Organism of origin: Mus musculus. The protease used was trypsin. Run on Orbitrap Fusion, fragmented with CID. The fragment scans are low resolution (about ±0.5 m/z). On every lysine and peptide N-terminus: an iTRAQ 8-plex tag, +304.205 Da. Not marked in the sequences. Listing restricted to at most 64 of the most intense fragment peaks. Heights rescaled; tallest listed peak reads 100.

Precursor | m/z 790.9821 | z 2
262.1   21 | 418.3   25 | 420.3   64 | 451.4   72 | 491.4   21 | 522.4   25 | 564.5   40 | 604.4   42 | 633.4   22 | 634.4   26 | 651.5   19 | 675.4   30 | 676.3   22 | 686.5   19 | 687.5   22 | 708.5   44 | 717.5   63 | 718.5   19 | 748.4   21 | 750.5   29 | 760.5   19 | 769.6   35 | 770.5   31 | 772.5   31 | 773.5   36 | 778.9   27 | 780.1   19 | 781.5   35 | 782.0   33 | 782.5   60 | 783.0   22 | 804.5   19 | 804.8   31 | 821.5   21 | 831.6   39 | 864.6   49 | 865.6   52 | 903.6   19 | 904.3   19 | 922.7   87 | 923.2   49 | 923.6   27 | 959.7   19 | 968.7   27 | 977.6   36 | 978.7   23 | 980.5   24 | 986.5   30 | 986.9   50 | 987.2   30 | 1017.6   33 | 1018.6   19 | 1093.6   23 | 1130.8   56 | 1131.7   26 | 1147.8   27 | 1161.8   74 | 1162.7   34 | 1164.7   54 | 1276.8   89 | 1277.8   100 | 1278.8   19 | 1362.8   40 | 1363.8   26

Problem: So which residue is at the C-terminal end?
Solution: Residue: lysine (K).

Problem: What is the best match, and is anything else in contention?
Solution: DALLNWLK, probability 99%

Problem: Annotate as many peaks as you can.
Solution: y7 (1161.8), y1 (451.4), b1 (420.3), b4 (717.5), b7 (1130.8), y4 (864.6), b3 (604.4), y2 (564.5), b5 (831.6), y5 (977.6), parent-18^2 (781.5), y7 M+1 (1162.7), b6 (1017.6), y3 (750.5), b7 M+1 (1131.7), y5 M+1 (978.7), b2 (491.4), b4 M+1 (718.5), y5-18 (959.7), b6 M+1 (1018.6)

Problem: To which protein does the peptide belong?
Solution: Phosphatidylinositol 4,5-bisphosphate 3-kinase catalytic subunit beta isoform (Pik3cb, Q8BTI9), residues 873 to 880; the same sequence is also encoded elsewhere (other genes: 2).